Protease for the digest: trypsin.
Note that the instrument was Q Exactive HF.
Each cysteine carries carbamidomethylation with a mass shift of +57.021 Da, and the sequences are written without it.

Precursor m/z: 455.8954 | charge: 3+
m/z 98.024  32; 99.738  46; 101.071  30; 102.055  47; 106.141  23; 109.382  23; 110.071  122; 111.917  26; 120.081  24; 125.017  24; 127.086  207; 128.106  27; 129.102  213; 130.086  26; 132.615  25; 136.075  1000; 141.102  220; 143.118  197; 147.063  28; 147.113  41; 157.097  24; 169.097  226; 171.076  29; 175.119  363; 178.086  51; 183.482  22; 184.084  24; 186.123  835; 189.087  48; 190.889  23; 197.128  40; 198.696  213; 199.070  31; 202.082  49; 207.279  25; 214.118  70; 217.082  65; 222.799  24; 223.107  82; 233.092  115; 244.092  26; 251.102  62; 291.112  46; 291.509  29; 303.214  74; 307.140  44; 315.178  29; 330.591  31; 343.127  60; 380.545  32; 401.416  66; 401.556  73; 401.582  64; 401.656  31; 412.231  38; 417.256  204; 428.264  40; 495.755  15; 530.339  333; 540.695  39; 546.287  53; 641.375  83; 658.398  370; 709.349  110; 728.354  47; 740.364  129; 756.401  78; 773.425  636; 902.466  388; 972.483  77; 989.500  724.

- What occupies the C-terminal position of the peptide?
  Arginine, written R.

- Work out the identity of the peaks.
  136.075: imm Y, 186.123: a2, 989.500: y8, 773.425: y6, 902.466: y7, 658.398: y5, 175.119: y1, 530.339: y4, 417.256: y3, 233.092: internal-YS-18, 641.375: y5-17, 223.107: internal-YS-28, 756.401: y6-17, 303.214: y2, 214.118: b2, 217.082: internal-SE, 251.102: internal-YS, 189.087: internal-SE-28, 102.055: imm E, 199.070: internal-SE-18, 101.071: imm Q, 244.092: internal-DQ

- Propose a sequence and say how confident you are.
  {"NVYSEDQLNKR": "99%"}

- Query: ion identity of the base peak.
  At m/z 136.075: imm Y, corresponding to the immonium ion of tyrosine.

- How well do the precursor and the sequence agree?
  The calculated m/z is 455.8968, so the error is -3.0 ppm.